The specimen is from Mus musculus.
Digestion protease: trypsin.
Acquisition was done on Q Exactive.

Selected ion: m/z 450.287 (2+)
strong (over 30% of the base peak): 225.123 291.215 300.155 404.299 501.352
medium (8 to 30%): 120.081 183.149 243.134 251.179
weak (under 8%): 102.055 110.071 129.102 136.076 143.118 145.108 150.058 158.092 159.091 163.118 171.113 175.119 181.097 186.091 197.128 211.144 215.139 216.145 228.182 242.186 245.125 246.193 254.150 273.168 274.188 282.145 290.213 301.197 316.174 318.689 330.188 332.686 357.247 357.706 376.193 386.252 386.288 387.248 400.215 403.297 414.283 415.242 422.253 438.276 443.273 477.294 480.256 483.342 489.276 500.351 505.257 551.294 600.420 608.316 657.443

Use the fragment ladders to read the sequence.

The 2+ precursor at m/z 450.287 corresponds to a neutral mass of 898.559 Da.

y series read C-terminus first; origin at water plus a proton (19.018):
y1 291.215: +272.197 = K(+144.10)
y2 404.299: +113.084 = L/I
y3 501.352: +97.053 = P
y4 600.420: +99.068 = V
y5 657.443: +57.023 = G
Step from the last y ion to MH+: 242.12 = a gap that could be E + L/I

b series (read from the N-terminus; start 1.007, a proton):
b2 243.134: +242.127 = a gap that could be E + L/I
b3 300.155: +57.021 = G

The steps fix (242.127 Da)GVPLK[iTRAQ4plex], where a mass stands for residues that they leave open. Mass does not tell L from I, so L stands for either.

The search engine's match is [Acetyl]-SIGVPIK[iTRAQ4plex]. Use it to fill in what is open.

[Acetyl]-SI weighs 242.127, for the gap of 242.127.
Its calculated mass is 898.561 Da, and the precursor gives 898.559.

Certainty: very strong, 99%
Interpreted peaks:
mz,ion
102.055,a(1)
143.118,internal-IG-CO
145.108,cleaved tag
171.113,internal-IG
183.149,internal-PI-CO
197.128,internal-VP
211.144,internal-PI
215.139,a(2)
216.145,a(2)+i
225.123,b(2)-H2O
243.134,b(2)
254.150,internal-GVP
274.188,y(1)-NH3
282.145,b(3)-H2O
291.215,y(1)
300.155,b(3)
386.288,y(2)-H2O
404.299,y(2)
483.342,y(3)-H2O
501.352,y(3)
600.420,y(4)
657.443,y(5)